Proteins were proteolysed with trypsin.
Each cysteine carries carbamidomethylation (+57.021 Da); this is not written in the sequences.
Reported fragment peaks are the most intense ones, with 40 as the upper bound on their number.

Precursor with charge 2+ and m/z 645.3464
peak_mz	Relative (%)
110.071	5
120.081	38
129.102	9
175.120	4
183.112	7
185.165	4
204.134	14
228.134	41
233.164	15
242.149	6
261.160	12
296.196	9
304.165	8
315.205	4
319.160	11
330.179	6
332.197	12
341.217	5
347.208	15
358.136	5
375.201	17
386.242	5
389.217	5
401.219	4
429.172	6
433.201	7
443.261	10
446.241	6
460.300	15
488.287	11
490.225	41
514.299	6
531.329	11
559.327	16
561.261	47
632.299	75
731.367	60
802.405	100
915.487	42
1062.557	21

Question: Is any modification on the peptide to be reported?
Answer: No, there is none to report.

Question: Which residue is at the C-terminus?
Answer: K, lysine.

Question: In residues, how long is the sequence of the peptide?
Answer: Residue count: 14.

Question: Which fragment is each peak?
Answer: 204.134 [y2 +GK]; 319.160 [y3 +D]; 433.201 [y4 +N]; 490.225 [y5 +G]; 561.261 [y6 +A]; 632.299 [y7 +A]; 731.367 [y8 +V]; 802.405 [y9 +A]; 915.487 [y10 +L]; 1062.557 [y11 +F]; 228.134 [b3 +AGV]; 375.201 [b4 +F]; 488.287 [b5 +L]; 559.327 [b6 +A]; 129.102 [y1-H2O]; 347.208 [a4]; 531.329 [a6]; 233.164 [int. FL-CO]; 242.149 [int. AVA]; 261.160 [int. FL]; 304.165 [int. GVF]; 332.197 [int. FLA]; 358.136 [int. AGND]; 120.081 [imm F]

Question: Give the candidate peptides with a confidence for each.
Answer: {"AGVFLAVAAGNDGK": "99%"}

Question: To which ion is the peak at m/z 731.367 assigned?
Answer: The signal at m/z 731.367 is annotated y8: the last 8 residues (VAAGNDGK), charge 1+.

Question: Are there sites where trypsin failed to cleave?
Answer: Missed cleavages: none.

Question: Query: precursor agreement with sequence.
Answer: +0.5 ppm, based on a calculated m/z of 645.3461.